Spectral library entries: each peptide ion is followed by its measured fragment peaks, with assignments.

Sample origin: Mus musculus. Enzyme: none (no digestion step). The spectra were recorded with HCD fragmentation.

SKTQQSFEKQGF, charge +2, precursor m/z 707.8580
101.07	14.8 (Q immonium),
102.06	15.6 (E immonium),
109.07	5.2,
110.07	17.5,
115.08	13.2,
116.07	13.3,
120.08	25.1 (F immonium),
123.08	6.8,
129.07	6.1,
129.10	100.0,
130.05	9.6,
133.06	15.2,
136.08	23.0,
142.03	5.6,
145.06	26.4,
147.08	12.2,
147.11	7.0,
148.06	8.5,
156.08	6.1,
166.09	16.5 (y1),
169.09	9.3,
171.11	6.4,
173.09	14.2,
182.08	5.8,
184.07	6.3,
185.06	5.9,
185.09	5.1,
186.09	5.2,
187.07	5.4,
187.11	5.5,
189.09	7.3,
198.12	5.8 (b2-H2O),
199.11	6.8 (b2-NH3),
201.09	7.5,
201.12	4.9,
203.07	7.3,
203.10	7.7,
211.10	5.2,
213.09	6.9,
213.12	11.3,
215.14	8.6,
216.14	35.4 (b2),
217.08	8.1,
223.11	6.3 (y2),
226.12	5.4,
226.16	5.4,
227.10	5.1,
230.11	8.6,
231.06	8.6,
231.10	5.1,
240.14	9.0,
243.13	6.3,
245.08	6.1,
245.11	5.7,
258.15	5.9,
263.09	4.9,
270.15	42.8,
274.10	8.1,
308.09	5.3,
310.18	7.8,
311.15	5.1,
317.18	8.9 (b3),
332.11	6.6,
333.16	11.4 (y3-H2O),
334.14	4.9 (y3-NH3),
340.13	6.4,
351.17	10.0 (y3),
385.21	36.5,
414.24	6.2,
431.42	6.9,
431.82	7.9,
439.23	9.3,
479.26	14.5 (y4),
511.25	7.0,
539.02	13.8,
539.27	15.1,
549.22	6.3,
561.81	13.9,
573.33	5.8,
587.80	7.2 (b10-H2O^2+),
596.80	12.7 (b10^2+),
608.31	7.2 (y5),
610.32	9.6,
622.75	8.0,
625.32	5.8 (b11^2+),
661.35	8.1,
671.32	5.3,
671.83	8.0,
688.78	8.6,
698.85	10.2 (p-H2O^2+),
699.34	18.8 (p-NH3^2+),
741.31	5.7,
806.41	8.1,
842.41	9.6 (y7),
846.37	5.6,
936.44	10.4 (b8),
970.46	5.6 (y8),
1064.54	12.0 (b9),
1145.66	16.0,
1199.57	10.8 (y10)
How sure: 0.99